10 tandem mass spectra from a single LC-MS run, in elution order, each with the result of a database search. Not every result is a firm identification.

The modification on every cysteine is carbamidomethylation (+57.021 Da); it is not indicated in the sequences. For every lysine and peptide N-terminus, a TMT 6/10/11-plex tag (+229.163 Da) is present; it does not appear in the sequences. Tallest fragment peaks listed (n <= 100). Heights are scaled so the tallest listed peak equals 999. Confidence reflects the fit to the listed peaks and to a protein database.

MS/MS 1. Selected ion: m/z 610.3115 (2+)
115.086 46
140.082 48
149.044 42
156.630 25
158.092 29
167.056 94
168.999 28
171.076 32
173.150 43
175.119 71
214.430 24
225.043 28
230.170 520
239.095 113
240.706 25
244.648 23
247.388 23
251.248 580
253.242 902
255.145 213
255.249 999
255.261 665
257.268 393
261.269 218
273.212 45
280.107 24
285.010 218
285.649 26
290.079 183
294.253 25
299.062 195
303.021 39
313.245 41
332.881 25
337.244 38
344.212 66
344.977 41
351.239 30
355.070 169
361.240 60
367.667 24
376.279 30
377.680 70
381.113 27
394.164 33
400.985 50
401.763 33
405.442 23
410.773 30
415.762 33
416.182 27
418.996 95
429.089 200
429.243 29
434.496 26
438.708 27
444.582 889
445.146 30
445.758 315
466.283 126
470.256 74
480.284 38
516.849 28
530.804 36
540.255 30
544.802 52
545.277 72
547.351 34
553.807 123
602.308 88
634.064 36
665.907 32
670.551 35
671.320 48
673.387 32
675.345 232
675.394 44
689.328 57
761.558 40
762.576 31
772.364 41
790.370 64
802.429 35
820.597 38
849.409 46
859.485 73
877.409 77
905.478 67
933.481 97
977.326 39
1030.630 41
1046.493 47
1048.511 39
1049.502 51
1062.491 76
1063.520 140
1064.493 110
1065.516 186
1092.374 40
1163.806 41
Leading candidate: AEDGSTSAPR, medium, 75%
Explained peaks: 158.09 (y1-NH3); 175.12 (y1); 230.17 (whole tag); 255.15 (y2-NH3); 273.21 (a1); 545.28 (b3); 602.31 (b4); 671.32 (b5-H2O); 675.35 (y7); 689.33 (b5); 772.36 (b6-H2O); 790.37 (b6); 849.41 (a7); 877.41 (b7)

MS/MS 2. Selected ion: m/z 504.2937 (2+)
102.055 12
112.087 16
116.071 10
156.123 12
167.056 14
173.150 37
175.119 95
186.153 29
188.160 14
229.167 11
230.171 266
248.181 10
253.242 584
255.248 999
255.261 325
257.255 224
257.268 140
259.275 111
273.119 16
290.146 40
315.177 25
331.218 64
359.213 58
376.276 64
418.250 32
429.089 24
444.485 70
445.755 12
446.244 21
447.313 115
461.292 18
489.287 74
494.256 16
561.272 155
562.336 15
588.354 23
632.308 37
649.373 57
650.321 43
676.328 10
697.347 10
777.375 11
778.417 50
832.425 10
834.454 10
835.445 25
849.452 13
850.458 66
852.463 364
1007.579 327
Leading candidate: TSATSRR, very low, 25%
Explained peaks: 112.09 (imm(R-NH3)); 175.12 (y1); 230.17 (whole tag); 331.22 (b1); 418.25 (b2); 461.29 (a3); 489.29 (b3); 1007.58 (parent)

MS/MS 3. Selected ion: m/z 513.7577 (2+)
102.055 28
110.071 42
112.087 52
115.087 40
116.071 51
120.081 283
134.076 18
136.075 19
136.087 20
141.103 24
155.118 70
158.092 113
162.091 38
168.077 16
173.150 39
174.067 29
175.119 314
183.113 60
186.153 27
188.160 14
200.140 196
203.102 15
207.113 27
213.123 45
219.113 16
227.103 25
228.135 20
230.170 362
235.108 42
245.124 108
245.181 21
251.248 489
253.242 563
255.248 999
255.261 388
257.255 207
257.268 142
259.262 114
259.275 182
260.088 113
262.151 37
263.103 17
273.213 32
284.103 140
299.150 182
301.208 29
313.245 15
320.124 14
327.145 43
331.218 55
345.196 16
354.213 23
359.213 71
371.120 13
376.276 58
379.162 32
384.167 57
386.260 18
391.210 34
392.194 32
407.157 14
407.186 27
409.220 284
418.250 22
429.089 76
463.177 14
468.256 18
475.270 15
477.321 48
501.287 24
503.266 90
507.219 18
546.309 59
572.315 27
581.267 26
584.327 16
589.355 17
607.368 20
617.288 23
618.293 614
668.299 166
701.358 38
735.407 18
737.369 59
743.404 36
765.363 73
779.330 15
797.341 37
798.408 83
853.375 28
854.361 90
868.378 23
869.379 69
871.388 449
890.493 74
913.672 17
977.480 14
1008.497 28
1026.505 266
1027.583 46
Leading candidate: ESGDFSR, fairly high, 85%
Modified residues: only the fixed ones
Calculated monoisotopic mass: 1025.4981 Da
Error: +2.7 ppm
Explained peaks: 102.06 (imm(E)); 112.09 (imm(R-NH3)); 120.08 (imm(F)); 158.09 (y1-NH3); 175.12 (y1); 230.17 (whole tag); 245.12 (y2-NH3); 260.09 (int SGD); 262.15 (y2); 320.12 (int GDF); 331.22 (a1); 359.21 (b1); 391.21 (y3-H2O); 392.19 (y3-NH3); 407.16 (int SGDF); 409.22 (y3); 418.25 (a2); 475.27 (a3); 503.27 (b3); 507.22 (y4-NH3); 581.27 (y5); 618.29 (b4); 668.30 (y6); 737.37 (a5); 765.36 (b5); 1026.51 (parent)

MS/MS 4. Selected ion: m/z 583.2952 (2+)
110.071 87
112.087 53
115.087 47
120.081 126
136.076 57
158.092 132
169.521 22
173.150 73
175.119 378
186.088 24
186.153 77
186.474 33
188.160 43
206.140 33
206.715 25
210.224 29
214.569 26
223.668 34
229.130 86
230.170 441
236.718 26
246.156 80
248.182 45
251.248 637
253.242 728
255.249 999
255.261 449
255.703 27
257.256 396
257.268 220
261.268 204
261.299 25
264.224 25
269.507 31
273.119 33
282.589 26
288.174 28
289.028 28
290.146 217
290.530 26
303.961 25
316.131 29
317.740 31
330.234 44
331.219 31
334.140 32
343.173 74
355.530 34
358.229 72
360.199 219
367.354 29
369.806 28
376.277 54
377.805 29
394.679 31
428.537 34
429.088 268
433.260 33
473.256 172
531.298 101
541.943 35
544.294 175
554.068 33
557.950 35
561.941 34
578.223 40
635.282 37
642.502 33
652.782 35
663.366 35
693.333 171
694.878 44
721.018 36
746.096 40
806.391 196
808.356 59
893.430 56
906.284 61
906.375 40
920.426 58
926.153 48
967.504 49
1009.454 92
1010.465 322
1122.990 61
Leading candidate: QDAFDNAR, medium, 80%
Explained peaks: 112.09 (imm(R-NH3)); 120.08 (imm(F)); 158.09 (y1-NH3); 175.12 (y1); 229.13 (y2-NH3); 230.17 (whole tag); 246.16 (y2); 330.23 (a1); 334.14 (int DAF); 343.17 (y3-NH3); 358.23 (b1); 360.20 (y3); 473.26 (b2); 544.29 (b3); 693.33 (y6); 806.39 (b5); 808.36 (y7); 920.43 (b6)

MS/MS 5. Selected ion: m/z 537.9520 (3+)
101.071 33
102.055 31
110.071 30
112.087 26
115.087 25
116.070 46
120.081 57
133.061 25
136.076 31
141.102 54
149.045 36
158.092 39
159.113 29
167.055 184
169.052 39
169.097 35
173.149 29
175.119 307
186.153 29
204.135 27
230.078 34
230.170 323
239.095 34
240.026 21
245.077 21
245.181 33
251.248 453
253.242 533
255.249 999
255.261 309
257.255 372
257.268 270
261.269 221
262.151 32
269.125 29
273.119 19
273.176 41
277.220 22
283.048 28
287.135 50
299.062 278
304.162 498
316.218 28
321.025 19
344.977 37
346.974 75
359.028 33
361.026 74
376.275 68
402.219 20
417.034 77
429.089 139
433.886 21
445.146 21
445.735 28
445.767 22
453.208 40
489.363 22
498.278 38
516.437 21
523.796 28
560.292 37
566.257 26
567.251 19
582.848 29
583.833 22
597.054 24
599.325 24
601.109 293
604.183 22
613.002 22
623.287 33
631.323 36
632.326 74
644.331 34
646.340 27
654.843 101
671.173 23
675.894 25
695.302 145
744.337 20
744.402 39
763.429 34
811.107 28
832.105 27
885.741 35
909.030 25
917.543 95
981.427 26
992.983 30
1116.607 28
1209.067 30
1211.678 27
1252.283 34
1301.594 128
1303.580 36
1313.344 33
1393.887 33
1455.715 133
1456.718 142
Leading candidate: NTKDEFDER, low, 45%
Explained peaks: 102.06 (imm(E)); 112.09 (imm(R-NH3)); 120.08 (imm(F)); 158.09 (y1-NH3); 175.12 (y1); 230.17 (whole tag); 287.14 (y2-NH3); 304.16 (y2); 316.22 (a1); 523.80 (b5^2+); 566.26 (y4); 646.34 (b7-NH3^2+); 654.84 (b7^2+); 695.30 (y5); 917.54 (b4)

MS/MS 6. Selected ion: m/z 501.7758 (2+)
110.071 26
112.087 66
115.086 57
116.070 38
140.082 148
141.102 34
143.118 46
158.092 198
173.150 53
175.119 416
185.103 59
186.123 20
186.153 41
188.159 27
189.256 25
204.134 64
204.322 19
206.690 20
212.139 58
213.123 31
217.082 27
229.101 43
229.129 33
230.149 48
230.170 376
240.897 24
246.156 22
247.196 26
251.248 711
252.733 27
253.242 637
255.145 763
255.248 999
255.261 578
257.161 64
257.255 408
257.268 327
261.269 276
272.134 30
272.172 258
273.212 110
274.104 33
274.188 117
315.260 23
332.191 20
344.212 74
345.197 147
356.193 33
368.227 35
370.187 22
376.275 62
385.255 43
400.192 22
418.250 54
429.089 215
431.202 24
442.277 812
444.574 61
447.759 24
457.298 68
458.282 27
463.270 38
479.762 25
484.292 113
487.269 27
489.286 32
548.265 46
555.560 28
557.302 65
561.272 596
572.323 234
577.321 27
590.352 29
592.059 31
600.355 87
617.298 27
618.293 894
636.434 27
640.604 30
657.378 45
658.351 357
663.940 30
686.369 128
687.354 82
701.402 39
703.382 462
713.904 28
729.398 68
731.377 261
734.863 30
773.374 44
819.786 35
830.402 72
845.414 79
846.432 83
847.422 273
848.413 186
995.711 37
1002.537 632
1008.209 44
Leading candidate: DTDGLPR, fairly high, 90%
Modified residues: only the fixed ones
Calculated monoisotopic mass: 1001.5345 Da
Error: +2.6 ppm
Explained peaks: 112.09 (imm(R-NH3)); 158.09 (y1-NH3); 175.12 (y1); 230.17 (whole tag); 255.15 (y2-NH3); 272.17 (y2); 274.10 (int TDG); 345.20 (b1); 368.23 (y3-NH3); 385.26 (y3); 418.25 (a2); 442.28 (y4); 557.30 (y5); 561.27 (b3); 618.29 (b4); 658.35 (y6); 703.38 (a5); 731.38 (b5); 1002.54 (parent)

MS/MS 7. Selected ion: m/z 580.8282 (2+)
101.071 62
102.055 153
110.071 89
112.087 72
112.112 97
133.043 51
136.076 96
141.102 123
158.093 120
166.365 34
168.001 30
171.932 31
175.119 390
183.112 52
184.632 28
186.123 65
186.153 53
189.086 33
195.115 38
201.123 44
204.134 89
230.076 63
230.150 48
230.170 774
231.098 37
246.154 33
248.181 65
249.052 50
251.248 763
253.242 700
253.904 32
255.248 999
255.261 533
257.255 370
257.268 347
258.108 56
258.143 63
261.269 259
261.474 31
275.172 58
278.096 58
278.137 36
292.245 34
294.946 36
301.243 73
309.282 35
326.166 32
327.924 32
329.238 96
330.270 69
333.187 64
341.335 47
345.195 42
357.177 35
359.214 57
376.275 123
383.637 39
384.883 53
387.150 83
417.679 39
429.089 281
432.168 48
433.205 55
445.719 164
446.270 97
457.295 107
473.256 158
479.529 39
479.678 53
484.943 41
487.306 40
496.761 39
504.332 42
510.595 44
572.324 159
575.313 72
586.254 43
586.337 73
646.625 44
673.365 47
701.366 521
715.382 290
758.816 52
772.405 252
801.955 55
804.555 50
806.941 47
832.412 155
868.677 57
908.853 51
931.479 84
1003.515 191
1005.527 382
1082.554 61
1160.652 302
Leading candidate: VQEELSAR, fairly high, 90%
Modified residues: only the fixed ones
Calculated monoisotopic mass: 1159.6400 Da
Error: +1.6 ppm
Explained peaks: 101.07 (imm(Q)); 102.06 (imm(E)); 112.09 (imm(R-NH3)); 158.09 (y1-NH3); 175.12 (y1); 230.17 (whole tag); 246.15 (y2); 301.24 (a1); 329.24 (b1); 333.19 (y3); 446.27 (y4); 457.30 (b2); 575.31 (y5); 586.34 (b3); 715.38 (b4); 832.41 (y7)

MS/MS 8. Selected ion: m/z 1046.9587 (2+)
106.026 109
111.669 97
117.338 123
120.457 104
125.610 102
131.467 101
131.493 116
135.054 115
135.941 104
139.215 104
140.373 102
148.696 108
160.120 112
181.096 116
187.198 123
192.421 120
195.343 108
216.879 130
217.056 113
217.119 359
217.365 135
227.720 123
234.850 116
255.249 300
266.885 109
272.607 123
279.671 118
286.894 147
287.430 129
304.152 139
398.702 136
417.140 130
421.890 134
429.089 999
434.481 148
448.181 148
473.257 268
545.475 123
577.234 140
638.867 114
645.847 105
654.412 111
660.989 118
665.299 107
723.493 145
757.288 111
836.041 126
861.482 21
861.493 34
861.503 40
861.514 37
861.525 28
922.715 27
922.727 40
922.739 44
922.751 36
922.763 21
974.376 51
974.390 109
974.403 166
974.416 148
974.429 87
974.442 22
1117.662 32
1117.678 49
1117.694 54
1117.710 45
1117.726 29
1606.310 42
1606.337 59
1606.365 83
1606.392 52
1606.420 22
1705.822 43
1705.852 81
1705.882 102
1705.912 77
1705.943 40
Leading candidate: ENPECDWSQSGAAQSPT, low, 45%
Explained peaks: 217.12 (y2); 304.15 (y3); 473.26 (b2); 974.40 (b6)

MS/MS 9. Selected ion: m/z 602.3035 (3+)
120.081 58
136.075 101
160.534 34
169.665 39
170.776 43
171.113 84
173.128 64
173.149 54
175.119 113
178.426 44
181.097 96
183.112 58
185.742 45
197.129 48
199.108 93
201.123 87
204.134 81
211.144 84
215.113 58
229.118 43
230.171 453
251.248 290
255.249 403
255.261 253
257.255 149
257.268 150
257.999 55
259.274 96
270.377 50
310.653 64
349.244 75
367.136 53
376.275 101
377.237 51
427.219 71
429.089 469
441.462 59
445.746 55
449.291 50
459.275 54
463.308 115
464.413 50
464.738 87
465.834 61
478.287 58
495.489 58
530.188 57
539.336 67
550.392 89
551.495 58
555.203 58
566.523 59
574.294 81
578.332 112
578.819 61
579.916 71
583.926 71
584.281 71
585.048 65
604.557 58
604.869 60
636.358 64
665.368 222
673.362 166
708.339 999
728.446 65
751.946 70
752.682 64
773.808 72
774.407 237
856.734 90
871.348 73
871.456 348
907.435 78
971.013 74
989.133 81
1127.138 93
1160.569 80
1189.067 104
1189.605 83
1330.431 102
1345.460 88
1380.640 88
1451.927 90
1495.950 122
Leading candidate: FTDDPEPTVEVNGR, high, 98%
Modified residues: only the fixed ones
Calculated monoisotopic mass: 1803.8842 Da
Error: +2.5 ppm
Explained peaks: 120.08 (imm(F)); 175.12 (y1); 215.11 (y2-NH3); 230.17 (whole tag); 349.24 (a1); 377.24 (b1); 427.22 (int EPTV); 478.29 (b2); 574.29 (y5); 673.36 (y6); 708.34 (b4); 774.41 (y7); 871.46 (y8)

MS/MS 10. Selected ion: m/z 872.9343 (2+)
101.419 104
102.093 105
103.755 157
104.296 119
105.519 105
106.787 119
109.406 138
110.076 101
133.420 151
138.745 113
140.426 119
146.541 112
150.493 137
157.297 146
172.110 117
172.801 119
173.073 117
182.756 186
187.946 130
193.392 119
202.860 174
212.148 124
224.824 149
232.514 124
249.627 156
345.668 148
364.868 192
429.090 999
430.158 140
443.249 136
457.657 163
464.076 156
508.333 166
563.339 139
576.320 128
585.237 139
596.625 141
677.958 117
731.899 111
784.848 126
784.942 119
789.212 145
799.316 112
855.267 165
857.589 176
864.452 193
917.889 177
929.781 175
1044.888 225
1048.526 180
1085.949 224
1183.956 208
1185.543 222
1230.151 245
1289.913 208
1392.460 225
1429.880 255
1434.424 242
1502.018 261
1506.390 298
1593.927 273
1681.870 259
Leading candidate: unassigned

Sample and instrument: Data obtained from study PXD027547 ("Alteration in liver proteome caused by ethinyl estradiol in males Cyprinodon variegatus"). Source organism: Cyprinodon variegatus. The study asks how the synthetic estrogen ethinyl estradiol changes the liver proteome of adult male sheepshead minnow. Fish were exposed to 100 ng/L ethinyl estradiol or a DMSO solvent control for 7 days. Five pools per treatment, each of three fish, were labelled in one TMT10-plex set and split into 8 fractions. Recorded for this sample: run type: fraction series; material: liver; sex: male; TMT mix: 5 ethinyl estradiol 100 ng/L pools and 5 solvent control (DMSO) pools; time: 7 days exposure. Digest: trypsin. Instrument for these spectra: LTQ Orbitrap Elite.